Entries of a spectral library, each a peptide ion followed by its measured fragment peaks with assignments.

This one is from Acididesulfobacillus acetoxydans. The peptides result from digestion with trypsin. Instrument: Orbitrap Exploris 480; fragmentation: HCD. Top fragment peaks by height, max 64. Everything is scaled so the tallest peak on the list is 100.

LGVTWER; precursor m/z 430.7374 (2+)
101.0715;2
102.0557;2 <immonium E>
104.0536;9
107.2805;1
110.0720;2
116.0718;2
118.0869;3
120.0818;4
121.9801;1
129.1029;8
143.1185;9 <a(2)>
147.1135;2
159.0936;3 <immonium W>
171.1137;14 <b(2)>
173.1301;3 <int(VT-CO)>
175.1199;16 <y(1)>
183.1143;2 <int(VT-H2O)>
199.1821;2
201.1252;5 <int(VT)>
215.1408;3
217.1378;5
225.1619;2
229.5093;2
231.0996;2
240.1357;2 <int(GVT-H2O)>
243.1353;2
258.1469;3 <int(GVT)>
260.1405;2 <int(TW-CO)>
270.1857;2 <b(3)>
287.1374;3 <y(2)-NH3>
288.1370;3 <int(TW)>
296.1532;1 <y(4)++>
304.1648;8 <y(2)>
365.1911;2 <y(6)-H2O++>
369.1423;2
385.2345;2
421.2641;2
421.7362;1 <precursor-H2O++>
444.2371;2
450.2753;2
473.2220;3 <y(3)-NH3>
482.2650;2
490.2430;26 <y(3)>
513.7857;3
522.7908;3
545.3431;6
547.2637;3
560.5845;2
573.2838;3 <y(4)-H2O>
574.2686;3 <y(4)-NH3>
579.3341;2
581.7649;1
586.4095;2
591.2914;83 <y(4)>
591.4134;3
636.3319;2
658.4277;5
659.4399;2
690.3597;31 <y(5)>
729.3631;4
747.2544;2
747.3820;100 <y(6)>
747.5573;3
786.4891;2
Confidence in the match: 0.99